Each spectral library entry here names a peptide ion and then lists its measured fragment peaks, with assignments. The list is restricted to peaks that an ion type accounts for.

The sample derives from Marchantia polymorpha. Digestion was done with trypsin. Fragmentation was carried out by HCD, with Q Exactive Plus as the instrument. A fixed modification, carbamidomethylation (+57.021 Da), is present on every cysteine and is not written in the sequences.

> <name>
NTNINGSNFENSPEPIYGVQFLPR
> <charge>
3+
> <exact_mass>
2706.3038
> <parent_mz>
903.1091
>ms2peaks
102.055 (6) "E immonium",
120.081 (14) "F immonium",
136.075 (13) "Y immonium",
175.118 (8) "y(1)",
183.149 (56) "internal-PI-CO",
185.091 (5) "internal-SP",
188.102 (7) "a(2)",
199.107 (17) "internal-PE-CO",
200.139 (6) "internal-NI-CO",
211.143 (33) "internal-PI",
216.097 (54) "b(2)",
227.102 (40) "internal-PE",
228.133 (7) "internal-NI",
255.144 (5) "y(2)-NH3",
272.171 (59) "y(2)",
312.128 (4) "b(3)-H2O",
313.113 (5) "b(3)-NH3",
314.134 (6) "internal-SPE",
324.154 (10) "internal-PEP",
330.139 (19) "b(3)",
374.206 (9) "internal-PIY",
385.254 (18) "y(3)",
415.229 (7) "a(4)",
431.225 (6) "internal-PIYG",
437.239 (5) "internal-PEPI",
443.223 (20) "b(4)",
490.269 (6) "y(8)++",
530.299 (5) "internal-PIYGV",
532.322 (21) "y(4)",
557.271 (6) "b(5)",
595.339 (61) "y(10)++",
660.382 (33) "y(5)",
708.382 (10) "y(12)++",
759.451 (13) "y(6)",
798.342 (5) "b(8)-NH3",
816.470 (72) "y(7)",
945.402 (9) "b(9)-NH3",
962.420 (7) "b(9)",
979.533 (95) "y(8)",
1091.461 (6) "b(10)",
1189.671 (100) "y(10)",
1275.521 (10) "b(12)-NH3",
1292.548 (11) "b(12)",
1318.707 (10) "y(11)",
1415.764 (40) "y(12)",
1501.615 (5) "b(14)-NH3",
1518.640 (5) "b(14)"
Est. probability: 99%

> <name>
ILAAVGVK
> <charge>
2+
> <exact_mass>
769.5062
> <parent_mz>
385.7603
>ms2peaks
129.102 (12) "y(1)-H2O",
130.086 (6) "y(1)-NH3",
143.081 (2) "internal-AA",
143.118 (3) "internal-AV-CO",
147.112 (14) "y(1)",
157.097 (2) "internal-VG",
157.133 (3) "internal-LA-CO",
171.112 (2) "internal-AV",
185.129 (4) "internal-LA",
199.180 (71) "a(2)",
227.175 (21) "b(2)",
228.133 (3) "internal-AVG",
242.150 (3) "internal-AAV",
246.180 (4) "y(2)",
256.165 (5) "internal-LAA",
298.211 (2) "b(3)",
299.171 (21) "internal-AAVG",
303.202 (21) "y(3)",
327.202 (4) "internal-AVGV",
355.232 (1) "internal-LAAV",
402.271 (12) "y(4)",
473.307 (14) "y(5)",
544.344 (100) "y(6)",
657.428 (44) "y(7)"
Est. probability: 99%